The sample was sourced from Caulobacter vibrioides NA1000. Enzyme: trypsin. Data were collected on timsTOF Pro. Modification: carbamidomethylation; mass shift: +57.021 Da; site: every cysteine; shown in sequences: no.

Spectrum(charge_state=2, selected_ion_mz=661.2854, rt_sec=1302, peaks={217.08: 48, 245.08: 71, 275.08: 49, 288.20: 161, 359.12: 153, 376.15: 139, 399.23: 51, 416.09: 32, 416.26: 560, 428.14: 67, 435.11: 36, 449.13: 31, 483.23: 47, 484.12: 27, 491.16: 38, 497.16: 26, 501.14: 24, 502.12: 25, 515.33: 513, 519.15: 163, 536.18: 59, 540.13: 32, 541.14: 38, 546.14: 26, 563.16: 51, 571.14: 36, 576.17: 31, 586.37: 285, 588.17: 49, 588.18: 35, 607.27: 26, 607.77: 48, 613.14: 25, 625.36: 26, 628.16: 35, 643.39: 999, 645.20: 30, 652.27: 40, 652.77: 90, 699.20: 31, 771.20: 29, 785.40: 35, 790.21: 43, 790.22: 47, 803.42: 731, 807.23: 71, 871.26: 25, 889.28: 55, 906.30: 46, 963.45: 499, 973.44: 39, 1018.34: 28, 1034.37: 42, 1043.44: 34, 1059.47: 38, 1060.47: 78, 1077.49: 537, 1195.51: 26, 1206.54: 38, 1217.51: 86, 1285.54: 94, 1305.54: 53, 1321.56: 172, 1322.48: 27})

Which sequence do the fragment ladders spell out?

The precursor appears at m/z 661.2854 with charge 2+; its neutral mass is 1320.556 Da.

From a start of water plus a proton (19.018), the y ions read from the C-terminal end:
y2 288.20: +269.18 = tentatively L/I + R, order unknown
y3 416.26: +128.06 = Q
y4 515.33: +99.07 = V
y5 586.37: +71.04 = A
y6 643.39: +57.02 = G
y7 803.42: +160.03 = C(+57.02)
y8 963.45: +160.03 = C(+57.02)
y9 1077.49: +114.04 = N
y10 1206.54: +129.05 = E
Delta (MH+ - last y): 115.02 = D

b series (read from the N-terminus; start 1.007, a proton):
b2 245.08: +244.07 = tentatively D + E, or M(+15.99) + P, order unknown
b3 359.12: +114.04 = N
b4 519.15: +160.03 = C(+57.02)
b? 807.23: +288.08 = tentatively C(+57.02) + Q, order unknown
b? 906.30: +99.07 = V
b? 1034.37: +128.07 = Q
Between the last b ion and the whole peptide (MH+ - H2O): 269.18 = tentatively L/I + R, order unknown

Combined: DENCCGAVQ<269.18>. These steps give only the mass of each gap.

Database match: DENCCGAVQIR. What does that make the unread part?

Gap 269.18 -> IR (269.185)
Total: 1320.555 Da calculated, 1320.556 Da from the precursor.

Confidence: high
Explained peaks: 217.08 -> a2+, 245.08 -> b2+, 275.08 -> internal-NC, 288.20 -> y2+, 359.12 -> b3+, 399.23 -> y3-NH3+, 416.26 -> y3+, 435.11 -> internal-NCC, 449.13 -> internal-CCGA, 501.14 -> b4-H2O+, 502.12 -> b4-NH3+, 515.33 -> y4+, 519.15 -> b4+, 586.37 -> y5+, 643.39 -> y6+, 652.77 -> precursor-NH3++, 790.21 -> b7-NH3+, 803.42 -> y7+, 807.23 -> b7+, 889.28 -> b8-NH3+, 906.30 -> b8+, 963.45 -> y8+, 1034.37 -> b9+, 1060.47 -> y9-NH3+, 1077.49 -> y9+, 1206.54 -> y10+, 1321.56 -> precursor+